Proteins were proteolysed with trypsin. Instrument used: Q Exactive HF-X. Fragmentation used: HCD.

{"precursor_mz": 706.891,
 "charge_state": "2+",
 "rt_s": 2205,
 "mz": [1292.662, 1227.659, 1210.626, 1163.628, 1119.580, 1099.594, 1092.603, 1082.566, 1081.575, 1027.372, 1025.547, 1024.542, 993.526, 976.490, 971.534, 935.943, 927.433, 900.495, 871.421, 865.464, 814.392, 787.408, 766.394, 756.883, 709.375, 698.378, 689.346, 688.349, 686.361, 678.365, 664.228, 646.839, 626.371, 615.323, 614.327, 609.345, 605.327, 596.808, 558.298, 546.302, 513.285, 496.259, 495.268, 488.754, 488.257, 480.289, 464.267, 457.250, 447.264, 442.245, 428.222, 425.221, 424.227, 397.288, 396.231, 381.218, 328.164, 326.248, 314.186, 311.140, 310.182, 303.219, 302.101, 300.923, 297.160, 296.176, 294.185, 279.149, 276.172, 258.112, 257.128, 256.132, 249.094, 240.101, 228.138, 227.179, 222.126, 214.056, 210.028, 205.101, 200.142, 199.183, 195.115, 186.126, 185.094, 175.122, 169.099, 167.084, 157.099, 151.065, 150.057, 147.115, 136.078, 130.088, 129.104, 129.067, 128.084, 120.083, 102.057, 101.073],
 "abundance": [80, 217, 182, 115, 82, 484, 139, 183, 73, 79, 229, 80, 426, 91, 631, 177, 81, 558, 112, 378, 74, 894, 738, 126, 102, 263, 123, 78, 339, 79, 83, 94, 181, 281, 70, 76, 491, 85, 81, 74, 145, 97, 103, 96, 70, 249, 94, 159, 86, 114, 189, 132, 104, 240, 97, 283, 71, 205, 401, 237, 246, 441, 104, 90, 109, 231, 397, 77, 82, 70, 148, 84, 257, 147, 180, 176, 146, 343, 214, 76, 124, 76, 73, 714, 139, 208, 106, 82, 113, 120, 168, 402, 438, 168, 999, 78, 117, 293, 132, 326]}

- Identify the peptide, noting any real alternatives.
  GKQQAITAGTYFK
Estimated probability: 0.99

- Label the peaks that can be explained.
  imm(Q) at 101.07 | imm(F) at 120.08 | int AG at 129.07 | y1-H2O at 129.10 | y1-NH3 at 130.09 | imm(Y) at 136.08 | y1 at 147.12 | b2-NH3 at 169.10 | b2 at 186.13 | int QQ at 257.13 | y2-H2O at 276.17 | y2 at 294.19 | b3-H2O at 296.18 | b3-NH3 at 297.16 | b3 at 314.19 | int QQA at 328.16 | b4-NH3 at 425.22 | b4 at 442.25 | y3 at 457.25 | b5-NH3 at 496.26 | b5 at 513.29 | y4 at 558.30 | y11-H2O^2 at 605.33 | b6-NH3 at 609.35 | y11^2 at 614.33 | y5 at 615.32 | b6 at 626.37 | y6 at 686.36 | parent-NH3^2 at 698.38 | y7 at 787.41 | y8 at 900.50 | y9 at 971.53 | y10-H2O at 1081.58 | y10-NH3 at 1082.57 | y10 at 1099.59 | y11-NH3 at 1210.63 | y11 at 1227.66
Looks chimeric with: TM(ox)ENDGYEAVQVGYQDKR (3+, m/z 706.99): y1 at 175.12 | b2 at 249.09 | y2 at 303.22 | b6 at 664.23 | y5 at 709.38 | y6 at 766.39 | y7 at 865.46 | y8 at 993.53 | y10 at 1163.63